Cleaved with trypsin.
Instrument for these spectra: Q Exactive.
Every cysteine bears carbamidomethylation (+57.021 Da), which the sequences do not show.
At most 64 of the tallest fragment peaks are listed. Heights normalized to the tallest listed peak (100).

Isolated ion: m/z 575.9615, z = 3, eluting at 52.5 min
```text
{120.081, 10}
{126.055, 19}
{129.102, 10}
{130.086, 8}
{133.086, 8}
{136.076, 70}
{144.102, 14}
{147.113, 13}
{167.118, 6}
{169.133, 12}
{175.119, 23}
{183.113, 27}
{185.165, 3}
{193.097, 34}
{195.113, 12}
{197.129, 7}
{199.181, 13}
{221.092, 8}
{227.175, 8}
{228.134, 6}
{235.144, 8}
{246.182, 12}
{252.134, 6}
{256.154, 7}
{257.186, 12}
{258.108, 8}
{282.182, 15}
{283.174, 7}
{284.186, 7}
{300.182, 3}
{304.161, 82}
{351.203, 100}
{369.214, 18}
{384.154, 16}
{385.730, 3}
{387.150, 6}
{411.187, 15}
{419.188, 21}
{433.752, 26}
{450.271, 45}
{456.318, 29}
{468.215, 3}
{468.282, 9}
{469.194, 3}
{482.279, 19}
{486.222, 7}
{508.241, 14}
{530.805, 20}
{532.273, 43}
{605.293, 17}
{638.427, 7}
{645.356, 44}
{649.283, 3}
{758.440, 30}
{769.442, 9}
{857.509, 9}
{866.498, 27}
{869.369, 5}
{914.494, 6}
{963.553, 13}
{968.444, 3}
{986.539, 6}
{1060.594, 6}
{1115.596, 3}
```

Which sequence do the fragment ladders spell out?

Neutral precursor mass: 1724.863 Da, from m/z 575.9615 at charge 3+.

y series, reading in from the C-terminus, initial value water plus a proton (19.018):
y1 175.119: +156.101 = R
y2 304.161: +129.042 = E
y3 419.188: +115.027 = D
y4 532.273: +113.085 = L/I
y5 645.356: +113.083 = L/I
y6 758.440: +113.084 = L/I
y7 857.509: +99.069 = V
y9 1115.596: +258.087 = a gap consistent with E + E
Gap from the last y ion to MH+: 610.27 = a gap that this step does not resolve

b series (read from the N-terminus; start 1.007, a proton):
b2 221.092: +220.085 = maybe G + Y; order not shown
b3 384.154: +163.062 = Y
b(n) 869.369: +485.215 = a gap that this step does not resolve
b(n) 968.444: +99.075 = V

The complement of y 1115.596 lies 227.13 from b 384.154: maybe A + R, or L/I + N, or Q + V; order not shown

Sequence with mass gaps: [220.085 Da]Y[227.13 Da][258.087 Da]VLLLDER. Mass does not tell L from I, so L stands for either.

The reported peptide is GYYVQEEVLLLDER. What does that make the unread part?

GY weighs 220.085, for the gap of 220.085.
VQ weighs 227.127, for the gap of 227.13.
EE weighs 258.085, for the gap of 258.087.
Its calculated mass is 1724.862 Da, and the precursor gives 1724.863.

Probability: 0.99
Matched peaks: y1 = 175.12; y2 = 304.16; y3 = 419.19; y4 = 532.27; y5 = 645.36; y6 = 758.44; y7 = 857.51; y9 = 1115.60; b2 = 221.09; b3 = 384.15; b7 = 869.37; b8 = 968.44; a2 = 193.10; int QEE = 387.15; int VQEE = 486.22; Imm-Y = 136.08